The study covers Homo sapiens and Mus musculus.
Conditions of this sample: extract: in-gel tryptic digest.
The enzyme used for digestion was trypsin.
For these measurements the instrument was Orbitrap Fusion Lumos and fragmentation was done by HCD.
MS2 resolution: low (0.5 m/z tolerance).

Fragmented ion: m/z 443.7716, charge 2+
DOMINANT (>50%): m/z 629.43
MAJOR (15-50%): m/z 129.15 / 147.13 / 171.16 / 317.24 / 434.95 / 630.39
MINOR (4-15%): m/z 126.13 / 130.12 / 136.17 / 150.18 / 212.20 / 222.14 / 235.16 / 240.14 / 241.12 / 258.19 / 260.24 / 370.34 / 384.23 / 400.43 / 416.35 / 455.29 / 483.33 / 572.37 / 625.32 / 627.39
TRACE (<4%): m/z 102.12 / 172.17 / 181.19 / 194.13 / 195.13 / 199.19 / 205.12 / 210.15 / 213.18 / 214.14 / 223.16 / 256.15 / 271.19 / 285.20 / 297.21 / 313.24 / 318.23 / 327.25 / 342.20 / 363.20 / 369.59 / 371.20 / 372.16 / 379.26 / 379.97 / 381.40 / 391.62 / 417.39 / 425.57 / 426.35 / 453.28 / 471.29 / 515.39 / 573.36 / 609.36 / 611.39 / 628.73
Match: [+42.0106]-SKGGVVGIK, strong, 90%
Modifications: acetylation on the N-terminus; Error: +0.3 ppm; Explained intensity: 58%; Backbone bonds with an ion: 7 of 8; Order taken from the database: S1-K2
Peaks accounted for: {"629.43": "y7", "129.15": "y1-H2O", "630.39": "y7 iso1", "147.13": "y1", "434.95": "precursor-H2O(2+)", "317.24": "y3", "240.14": "b2-H2O", "416.35": "y4", "258.19": "b2", "572.37": "y6", "260.24": "y2", "627.39": "b7", "609.36": "b7-H2O", "372.16": "b4", "471.29": "b5", "417.39": "y4 iso1", "573.36": "y6 iso1", "102.12": "a1", "453.28": "b5-H2O", "297.21": "b3-H2O"}